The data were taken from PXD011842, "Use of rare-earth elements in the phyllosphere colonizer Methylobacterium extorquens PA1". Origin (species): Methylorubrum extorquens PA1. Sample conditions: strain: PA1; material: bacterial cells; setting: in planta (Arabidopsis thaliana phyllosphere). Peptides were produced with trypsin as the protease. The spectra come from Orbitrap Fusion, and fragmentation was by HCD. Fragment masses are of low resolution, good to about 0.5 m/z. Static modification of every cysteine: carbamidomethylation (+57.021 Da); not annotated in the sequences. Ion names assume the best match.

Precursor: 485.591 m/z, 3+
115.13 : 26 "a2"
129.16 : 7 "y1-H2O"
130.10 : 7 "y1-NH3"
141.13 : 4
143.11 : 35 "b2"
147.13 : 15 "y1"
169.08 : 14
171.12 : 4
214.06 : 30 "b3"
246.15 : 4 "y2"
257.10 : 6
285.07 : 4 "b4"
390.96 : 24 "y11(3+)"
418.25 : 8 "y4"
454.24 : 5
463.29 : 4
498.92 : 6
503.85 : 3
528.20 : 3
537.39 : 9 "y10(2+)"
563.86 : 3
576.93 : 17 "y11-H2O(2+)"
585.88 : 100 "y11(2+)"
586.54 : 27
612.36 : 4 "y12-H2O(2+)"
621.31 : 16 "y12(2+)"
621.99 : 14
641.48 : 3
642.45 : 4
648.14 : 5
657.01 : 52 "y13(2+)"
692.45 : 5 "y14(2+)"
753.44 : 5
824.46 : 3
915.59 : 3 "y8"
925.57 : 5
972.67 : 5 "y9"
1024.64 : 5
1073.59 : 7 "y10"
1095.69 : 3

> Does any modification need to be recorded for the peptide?
No modifications to list.

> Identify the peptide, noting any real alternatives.
1. AAAAPTGPERDATVK 99%

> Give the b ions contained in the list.
b2, b3 and b4.